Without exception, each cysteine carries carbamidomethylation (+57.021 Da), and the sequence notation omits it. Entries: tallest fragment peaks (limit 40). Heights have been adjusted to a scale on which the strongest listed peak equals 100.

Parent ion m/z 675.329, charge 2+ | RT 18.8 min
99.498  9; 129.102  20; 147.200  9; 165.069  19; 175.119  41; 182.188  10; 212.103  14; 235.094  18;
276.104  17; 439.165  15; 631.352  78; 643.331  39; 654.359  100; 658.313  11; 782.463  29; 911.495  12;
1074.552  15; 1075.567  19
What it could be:
1. M(ox)QYEKPGPVER	confident
Modified residues: oxidation on M1 | Molecular formula: C58H92N16O19S | Backbone bonds with an ion: 5 of 10 | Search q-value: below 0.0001 | Protein match: 3,4-dihydroxy-2-butanone 4-phosphate synthase (ribB, A1B2B1)
Matched peaks: 175.119 y1; 212.103 b2-64; 276.104 b2; 439.165 b3; 643.331 precursor-64^2; 654.359 y6; 782.463 y7; 911.495 y8; 1074.552 y9

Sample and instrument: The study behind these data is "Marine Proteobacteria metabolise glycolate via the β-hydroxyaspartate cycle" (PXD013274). The sample derives from Paracoccus denitrificans PD1222. The study asks how marine Proteobacteria assimilate glyoxylate derived from glycolate, and proposes the β-hydroxyaspartate cycle. The proteome of Paracoccus denitrificans grown on glycolate was compared with growth on succinate, with four replicate cultures per carbon source. Sample details: strain: PD1222; material: cells; time: mid-exponential phase; extract: SDS lysate, tryptic peptides (SP3). Proteolytic enzyme: trypsin. Analysis was carried out on Q Exactive.